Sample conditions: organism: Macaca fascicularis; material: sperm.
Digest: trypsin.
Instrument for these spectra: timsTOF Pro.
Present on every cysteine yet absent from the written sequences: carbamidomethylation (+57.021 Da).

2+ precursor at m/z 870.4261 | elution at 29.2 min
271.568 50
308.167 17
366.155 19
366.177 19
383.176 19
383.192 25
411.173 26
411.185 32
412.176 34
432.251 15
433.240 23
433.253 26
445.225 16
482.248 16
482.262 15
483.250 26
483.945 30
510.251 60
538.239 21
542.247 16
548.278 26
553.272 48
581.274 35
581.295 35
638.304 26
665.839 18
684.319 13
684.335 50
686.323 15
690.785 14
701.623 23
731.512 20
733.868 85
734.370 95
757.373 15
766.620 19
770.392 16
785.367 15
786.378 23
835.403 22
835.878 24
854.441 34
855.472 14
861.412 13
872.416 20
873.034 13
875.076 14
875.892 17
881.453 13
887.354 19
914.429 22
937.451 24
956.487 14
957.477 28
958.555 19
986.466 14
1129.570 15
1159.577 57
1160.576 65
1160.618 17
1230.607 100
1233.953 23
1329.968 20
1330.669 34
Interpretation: AMAHVAGFTVAHDVSAR
Reliability: confident
Competing matches: none
Modifications: none; Formula: C75H118N24O22S; Theoretical neutral mass: 1738.8573 Da; Mass error: -11.3 ppm; Matched intensity: 42%; Backbone bonds with an ion: 9 of 16; Measured neutral mass: 1738.838 Da; Peptide ends: one end was not made by the enzyme
What each peak is:
y4	432.251
y6	684.335
y8	854.441
y11	1159.577
y12	1230.607
y14++	733.868
b4	411.185
b5	510.251
b6	581.295
b7	638.304
b8	785.367
a5	482.248
a8	757.373
p-H2O++	861.412
AHV internal	308.167
y14++ isotope	734.370
y11 isotope	1160.576